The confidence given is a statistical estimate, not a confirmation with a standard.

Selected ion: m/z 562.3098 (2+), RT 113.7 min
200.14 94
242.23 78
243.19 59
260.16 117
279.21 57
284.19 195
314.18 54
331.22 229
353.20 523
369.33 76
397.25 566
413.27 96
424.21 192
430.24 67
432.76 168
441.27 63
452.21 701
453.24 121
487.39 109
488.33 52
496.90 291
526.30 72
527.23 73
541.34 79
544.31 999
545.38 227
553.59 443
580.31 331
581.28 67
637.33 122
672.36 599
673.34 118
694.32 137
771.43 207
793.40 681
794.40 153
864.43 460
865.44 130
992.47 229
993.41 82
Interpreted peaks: 260.16 y2 +QL, 331.22 y3 +A, 430.24 y4 +V, 487.39 y5 +G, 544.31 y6 +G, 672.36 y7 +Q, 771.43 y8 +V, 353.20 b3 +[-17.0265]-QLQ, 452.21 b4 +V, 580.31 b5 +Q, 637.33 b6 +G, 694.32 b7 +G, 793.40 b8 +V, 864.43 b9 +A, 992.47 b10 +Q, 242.23 y2-H2O, 314.18 y3-NH3, 413.27 y4-NH3, 526.30 y6-H2O, 527.23 y6-NH3, 424.21 a4, 553.59 precursor-H2O^2, 453.24 b4 isotope, 545.38 y6 isotope, 581.28 b5 isotope, 673.34 y7 isotope, 794.40 b8 isotope, 865.44 b9 isotope, 993.41 b10 isotope
Suggested sequence: [-17.0265]-QLQVQGGVAQL
Reliability: very high, 99%
Mods: cyclisation to pyroglutamate on the N-terminus | Molecular formula: C49H82N14O16 | Precursor mass error: +1.5 ppm | Matched intensity: 81% | Bond coverage: 8 of 10 | Taxon: Homo sapiens | Observed mass: 1122.605 Da

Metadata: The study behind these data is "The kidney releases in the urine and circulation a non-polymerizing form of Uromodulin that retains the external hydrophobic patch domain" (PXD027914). The material is from Homo sapiens. Sample conditions: method: Orbitrap Fusion Lumos, chymotrypsin digest, CID. The enzyme used for digestion was chymotrypsin. The fragments were produced by CID. Fragment tolerance: 0.5 m/z.